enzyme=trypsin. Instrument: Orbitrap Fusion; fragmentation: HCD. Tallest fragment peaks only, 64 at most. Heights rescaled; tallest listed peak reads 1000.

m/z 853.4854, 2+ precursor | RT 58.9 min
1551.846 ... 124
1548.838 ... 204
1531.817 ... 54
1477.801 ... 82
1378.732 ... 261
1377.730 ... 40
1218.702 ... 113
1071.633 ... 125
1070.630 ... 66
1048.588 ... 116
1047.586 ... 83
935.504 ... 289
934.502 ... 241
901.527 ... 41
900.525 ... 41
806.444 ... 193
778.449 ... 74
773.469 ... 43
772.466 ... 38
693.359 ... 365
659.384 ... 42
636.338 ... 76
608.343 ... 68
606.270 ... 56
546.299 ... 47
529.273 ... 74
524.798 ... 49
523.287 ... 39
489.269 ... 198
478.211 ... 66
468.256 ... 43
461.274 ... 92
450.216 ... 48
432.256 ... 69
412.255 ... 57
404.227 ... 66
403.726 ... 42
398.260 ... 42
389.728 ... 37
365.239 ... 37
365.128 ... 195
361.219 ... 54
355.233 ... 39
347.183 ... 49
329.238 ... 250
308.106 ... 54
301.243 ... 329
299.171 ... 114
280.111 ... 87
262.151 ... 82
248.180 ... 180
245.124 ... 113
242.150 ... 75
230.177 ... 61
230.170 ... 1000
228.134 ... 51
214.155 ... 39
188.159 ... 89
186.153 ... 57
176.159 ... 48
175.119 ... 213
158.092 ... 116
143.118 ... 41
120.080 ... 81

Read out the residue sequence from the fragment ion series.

The precursor at m/z 853.4854 with charge 2+ has a neutral mass of 1704.956 Da.

y ladder (C-terminus first), start = water + proton (19.018):
y1 175.119: +156.101 = R
y2 262.151: +87.032 = S
y3 361.219: +99.068 = V
y4 432.256: +71.037 = A
y5 546.299: +114.043 = N
y6 659.384: +113.085 = L/I
y7 772.466: +113.082 = L/I
y8 900.525: +128.059 = Q
y10 1070.630: +170.105 = a gap that could be A + V, or G + L/I
y12 1377.730: +307.100 = a gap that could be C(+57.02) + F
Mass difference, last y ion to MH+: 328.23 = V with the terminal +229.16

b series | from N-terminus | start H+ (1.007):
b1 329.238: +328.231 = V with the terminal +229.16
b2 489.269: +160.031 = C(+57.02)
b3 636.338: +147.069 = F
b4 693.359: +57.021 = G
b5 806.444: +113.085 = L/I
b6 934.502: +128.058 = Q
b7 1047.586: +113.084 = L/I

The matched peptide reads (tmt)-VC(cam)FGIQLLNAVSR and has a calculated mass of 1704.955 Da. Note that the steps do not separate L from I.

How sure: very strong, 99%
Identified fragments: imm(F) (120.08), y1-NH3 (158.09), y1 (175.12), int(IQ-CO) (214.16), int(LN) (228.13), cleaved tag (230.17), int(IQ) (242.15), y2-NH3 (245.12), y2 (262.15), int(C(cam)F-CO) (280.11), int(GIQ) (299.17), a1 (301.24), int(C(cam)F) (308.11), b1 (329.24), int(IQL) (355.23), y3 (361.22), int(C(cam)FG) (365.13), int(GIQL) (412.26), y4 (432.26), a2 (461.27), int(C(cam)FGI) (478.21), b2 (489.27), y5-NH3 (529.27), y5 (546.30), a3 (608.34), b3 (636.34), y6 (659.38), b4 (693.36), y7 (772.47), a5 (778.45), b5 (806.44), y8 (900.53), y8 isotope (901.53), b6 (934.50), b7 (1047.59), y10 (1070.63), y12 (1377.73)